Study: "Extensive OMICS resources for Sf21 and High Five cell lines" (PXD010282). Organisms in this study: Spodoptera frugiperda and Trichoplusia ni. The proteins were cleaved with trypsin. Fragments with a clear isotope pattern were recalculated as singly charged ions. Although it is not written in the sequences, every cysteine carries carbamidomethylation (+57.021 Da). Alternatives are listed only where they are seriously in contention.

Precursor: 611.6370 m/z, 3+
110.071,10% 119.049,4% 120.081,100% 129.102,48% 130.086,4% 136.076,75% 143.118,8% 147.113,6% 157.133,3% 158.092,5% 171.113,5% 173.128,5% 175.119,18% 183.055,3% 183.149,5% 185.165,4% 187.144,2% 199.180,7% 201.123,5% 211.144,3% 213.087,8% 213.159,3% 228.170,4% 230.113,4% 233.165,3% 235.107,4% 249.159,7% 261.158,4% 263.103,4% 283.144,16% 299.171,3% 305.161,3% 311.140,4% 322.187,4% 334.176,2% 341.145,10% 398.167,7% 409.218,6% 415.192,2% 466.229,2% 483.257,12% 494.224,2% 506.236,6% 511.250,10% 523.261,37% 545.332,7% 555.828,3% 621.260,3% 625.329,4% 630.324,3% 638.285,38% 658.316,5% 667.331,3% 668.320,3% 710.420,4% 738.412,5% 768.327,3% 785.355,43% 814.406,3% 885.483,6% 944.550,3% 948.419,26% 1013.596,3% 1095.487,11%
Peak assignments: 175.119 y1; 322.187 y2; 409.218 y3; 523.261 y4; 638.285 y5; 785.355 y6; 948.419 y7; 1095.487 y8; 228.170 b2; 625.329 b6; 738.412 b7; 885.483 b8; 158.092 y1-NH3; 305.161 y2-NH3; 506.236 y4-NH3; 621.260 y5-NH3; 768.327 y6-NH3; 211.144 b2-NH3; 710.420 a7; 143.118 int. GL-CO; 171.113 int. GL; 213.087 int. PD; 233.165 int. LF-CO; 235.107 int. SF; 261.158 int. LF; 263.103 int. FD; 283.144 int. FY-CO; 299.171 int. QGL; 311.140 int. FY; 341.145 int. PDQ; 398.167 int. PDQG; 511.250 int. PDQGL; 658.316 int. PDQGLF; 120.081 immonium F; 136.076 immonium Y
Suggested sequence: VKPDQGLFYFDNSFR - firm, 99%
Modifications: none | Monoisotopic mass: 1831.8893 Da | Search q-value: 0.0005 | Residues whose order the peaks leave open: V1-K2, P3-G6